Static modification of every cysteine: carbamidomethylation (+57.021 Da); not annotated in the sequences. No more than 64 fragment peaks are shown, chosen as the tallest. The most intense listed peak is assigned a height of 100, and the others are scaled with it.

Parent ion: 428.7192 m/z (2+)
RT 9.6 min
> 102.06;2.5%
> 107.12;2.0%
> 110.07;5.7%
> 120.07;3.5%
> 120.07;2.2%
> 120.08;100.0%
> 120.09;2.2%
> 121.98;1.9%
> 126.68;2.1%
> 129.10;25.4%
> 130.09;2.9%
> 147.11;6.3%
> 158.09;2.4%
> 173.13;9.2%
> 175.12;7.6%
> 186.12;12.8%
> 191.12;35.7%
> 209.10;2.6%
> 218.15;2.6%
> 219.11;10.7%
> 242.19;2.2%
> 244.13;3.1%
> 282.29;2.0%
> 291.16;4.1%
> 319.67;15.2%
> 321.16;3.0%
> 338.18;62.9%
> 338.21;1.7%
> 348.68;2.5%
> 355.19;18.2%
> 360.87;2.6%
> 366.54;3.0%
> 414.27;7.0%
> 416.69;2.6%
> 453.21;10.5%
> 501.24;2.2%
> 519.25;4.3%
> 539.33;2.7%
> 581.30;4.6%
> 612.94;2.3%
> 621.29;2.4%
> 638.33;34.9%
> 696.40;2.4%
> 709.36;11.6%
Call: FAGKDYR
Confidence: 0.99
Molecular formula: C39H57N11O11 | Mass error: -0.1 ppm | Backbone bonds with an ion: 6 of 6 | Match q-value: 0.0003 | Residues whose order the peaks leave open: none
Matched peaks: 175.12 [y1+] | 338.18 [y2+] | 453.21 [y3+] | 581.30 [y4+] | 291.16 [y4++] | 638.33 [y5+] | 319.67 [y5++] | 709.36 [y6+] | 355.19 [y6++] | 219.11 [b2+] | 519.25 [b5+] | 158.09 [y1-NH3+] | 321.16 [y2-NH3+] | 621.29 [y5-NH3+] | 501.24 [b5-H2O+] | 191.12 [a2+] | 186.12 [internal GK] | 244.13 [internal KD] | 120.08 [immonium F]

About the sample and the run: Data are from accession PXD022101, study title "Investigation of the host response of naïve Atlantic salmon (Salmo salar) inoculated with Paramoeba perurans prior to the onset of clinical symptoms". Sample organism: Salmo salar. Serum diluted in Tris/SDS buffer, reduced with DTT, FASP clean-up, iodoacetamide alkylation, trypsin digestion, C18 StageTip desalting; 60 min C18 nanoLC gradient, Q Exactive data-dependent top-12 HCD, label-free. Digest: trypsin. Instrument: Q Exactive; fragmentation: HCD.